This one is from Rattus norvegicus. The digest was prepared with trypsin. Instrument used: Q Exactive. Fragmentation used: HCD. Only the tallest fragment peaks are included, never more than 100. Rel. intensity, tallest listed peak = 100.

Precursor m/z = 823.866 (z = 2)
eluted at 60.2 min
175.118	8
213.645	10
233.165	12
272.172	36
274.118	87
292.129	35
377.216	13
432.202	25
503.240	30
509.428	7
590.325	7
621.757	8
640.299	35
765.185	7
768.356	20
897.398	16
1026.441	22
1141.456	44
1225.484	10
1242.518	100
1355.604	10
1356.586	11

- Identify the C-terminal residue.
  R, arginine.

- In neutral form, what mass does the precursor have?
  The value is 1645.717 Da, the product of (m/z − 1.00728) and 2.

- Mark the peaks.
  y1	175.118
y2	272.172
b3-H2O	274.118
b3	292.129
y3	432.202
y4	503.240
y10(2+)	621.757
y5	640.299
y6	768.356
y7	897.398
y8	1026.441
y9	1141.456
y10-NH3	1225.484
y10	1242.518
y11	1355.604

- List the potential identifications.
  GSFITDEEQHAC(+57.02)PR (0.99)

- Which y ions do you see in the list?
  y1, y2, y3, y4, y5, y6, y7, y8, y9, y10 and y11.

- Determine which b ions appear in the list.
  b3.